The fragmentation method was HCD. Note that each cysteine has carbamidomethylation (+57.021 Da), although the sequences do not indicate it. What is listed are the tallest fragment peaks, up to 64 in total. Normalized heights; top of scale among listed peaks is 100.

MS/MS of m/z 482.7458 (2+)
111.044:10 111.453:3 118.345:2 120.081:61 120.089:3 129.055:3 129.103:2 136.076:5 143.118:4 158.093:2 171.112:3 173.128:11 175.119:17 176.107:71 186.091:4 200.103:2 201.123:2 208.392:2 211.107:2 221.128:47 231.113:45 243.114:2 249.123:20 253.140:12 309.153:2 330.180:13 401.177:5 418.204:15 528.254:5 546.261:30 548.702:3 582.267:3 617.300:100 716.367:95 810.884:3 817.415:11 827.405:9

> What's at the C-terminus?
Arginine (R)

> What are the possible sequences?
FTVAQNER
Match confidence: secure, 99%
Not ruled out: n/a

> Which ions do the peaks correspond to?
120.08 -> immonium F, 143.12 -> internal VA-CO, 158.09 -> y1-NH3, 171.11 -> internal VA, 173.13 -> internal TV-CO, 175.12 -> y1, 200.10 -> internal AQ, 201.12 -> internal TV, 221.13 -> a2, 231.11 -> b2-H2O, 249.12 -> b2, 309.15 -> y5++, 330.18 -> b3-H2O, 401.18 -> y3-NH3, 418.20 -> y3, 528.25 -> y4-H2O, 546.26 -> y4, 617.30 -> y5, 716.37 -> y6, 817.42 -> y7